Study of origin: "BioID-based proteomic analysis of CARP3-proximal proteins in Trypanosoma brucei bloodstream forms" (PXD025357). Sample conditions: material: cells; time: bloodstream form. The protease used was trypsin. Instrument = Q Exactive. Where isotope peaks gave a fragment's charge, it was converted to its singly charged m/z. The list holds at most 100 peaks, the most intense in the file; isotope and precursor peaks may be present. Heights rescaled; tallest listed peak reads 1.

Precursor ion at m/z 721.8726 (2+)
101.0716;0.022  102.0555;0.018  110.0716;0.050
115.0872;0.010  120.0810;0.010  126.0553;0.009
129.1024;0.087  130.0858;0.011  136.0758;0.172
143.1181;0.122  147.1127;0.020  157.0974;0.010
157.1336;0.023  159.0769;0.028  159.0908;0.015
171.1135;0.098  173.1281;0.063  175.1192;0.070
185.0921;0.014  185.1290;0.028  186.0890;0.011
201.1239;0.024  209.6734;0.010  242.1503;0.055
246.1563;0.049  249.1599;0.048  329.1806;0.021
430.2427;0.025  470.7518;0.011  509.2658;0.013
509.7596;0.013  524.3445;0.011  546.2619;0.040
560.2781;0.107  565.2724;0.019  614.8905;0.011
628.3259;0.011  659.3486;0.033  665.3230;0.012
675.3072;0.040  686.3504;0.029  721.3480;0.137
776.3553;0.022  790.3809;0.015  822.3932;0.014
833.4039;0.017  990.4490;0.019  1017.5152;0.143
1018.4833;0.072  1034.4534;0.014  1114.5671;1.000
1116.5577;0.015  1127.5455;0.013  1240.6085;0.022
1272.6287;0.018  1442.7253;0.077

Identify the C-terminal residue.
Arginine, symbol R.

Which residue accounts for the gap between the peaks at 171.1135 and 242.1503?
For a gap of 71.0368, the match is alanine (A), with residue mass 71.0371.

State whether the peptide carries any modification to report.
None to report.

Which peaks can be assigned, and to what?
ion	m/z
immonium Q	101.0716
immonium F	120.0810
a2+	143.1181
int SP-CO	157.0974
int AS	159.0769
b2+	171.1135
y1+	175.1192
int SP	185.0921
int QG	186.0890
b3+	242.1503
b4+	329.1806
y4+	430.2427
y10++	509.2658
y7+	686.3504
y10+	1017.5152
y11+	1114.5671
y13+	1272.6287

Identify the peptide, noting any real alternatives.
AVASPPSFQGAPASR
Chance of being right: 0.99

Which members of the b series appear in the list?
b2, b3 and b4.